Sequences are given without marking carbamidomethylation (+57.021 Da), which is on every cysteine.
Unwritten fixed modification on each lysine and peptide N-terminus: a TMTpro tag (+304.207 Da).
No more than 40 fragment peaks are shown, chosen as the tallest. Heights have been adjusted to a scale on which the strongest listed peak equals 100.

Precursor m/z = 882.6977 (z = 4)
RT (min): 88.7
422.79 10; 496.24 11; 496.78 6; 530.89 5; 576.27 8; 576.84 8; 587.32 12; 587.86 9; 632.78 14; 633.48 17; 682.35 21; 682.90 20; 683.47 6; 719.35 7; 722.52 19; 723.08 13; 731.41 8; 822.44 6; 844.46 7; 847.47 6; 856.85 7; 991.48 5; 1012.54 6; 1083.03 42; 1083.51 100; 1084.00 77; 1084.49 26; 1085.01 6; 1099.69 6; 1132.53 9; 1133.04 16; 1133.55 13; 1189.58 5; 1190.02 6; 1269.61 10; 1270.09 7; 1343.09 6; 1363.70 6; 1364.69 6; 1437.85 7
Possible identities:
- SPGGQLFCLVPWNGEESRPAPVTGPDGATAR	90%
Elemental formula: C148[13C]7H240N42[15N]2O48S | Error: +0.8 ppm | Protein: Glyoxalase PtlL in pentalenolactone biosynthesis (KY5_7427, A0A291QLX5) | Protein positions: 100-130 | Species: Streptomyces formicae | Observed mass: 3526.762 Da | Order taken from the database: S1-Q5, P11-R31
What each peak is: {"1083.51": "y21++", "722.52": "y21+++", "1133.04": "y22++", "1189.58": "y23++", "731.41": "b5", "844.46": "b6", "422.79": "b6++", "991.48": "b7", "496.24": "b7++", "576.27": "b8++", "632.78": "b9++", "1363.70": "b10", "682.35": "b10++", "1133.55": "b8-H2O"}

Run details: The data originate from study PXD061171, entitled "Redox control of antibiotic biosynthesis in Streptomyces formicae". The sample is from Streptomyces formicae. Proteolysis: trypsin. Measured on Orbitrap Eclipse (CID). Fragment m/z values are accurate only to about 0.5.